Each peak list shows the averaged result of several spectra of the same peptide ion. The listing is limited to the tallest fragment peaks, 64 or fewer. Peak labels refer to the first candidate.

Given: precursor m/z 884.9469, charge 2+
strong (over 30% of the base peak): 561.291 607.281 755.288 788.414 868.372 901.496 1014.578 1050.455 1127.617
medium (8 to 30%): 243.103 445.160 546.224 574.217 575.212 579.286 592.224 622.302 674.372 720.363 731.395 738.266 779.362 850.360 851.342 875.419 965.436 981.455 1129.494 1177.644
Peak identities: 561.291 [y5]; 674.372 [y6]; 731.395 [y7]; 788.414 [y8]; 901.496 [y9]; 1014.578 [y10]; 1177.644 [y11]; 243.103 [b2]; 445.160 [b4]; 592.224 [b5]; 755.288 [b6]; 868.372 [b7]; 981.455 [b8]; 574.217 [b5-18]; 738.266 [b6-17]; 850.360 [b7-18]; 851.342 [b7-17]; 575.212 [b5-18 iso1]
Leading candidate: NQDSFYILGGISLEGR 99%
PTMs: none
Explained intensity: 67%
Order taken from the database: N1-Q2, D3-S4, S12-R16

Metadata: Origin (species): Zea mays. Fragmentation technique: CID.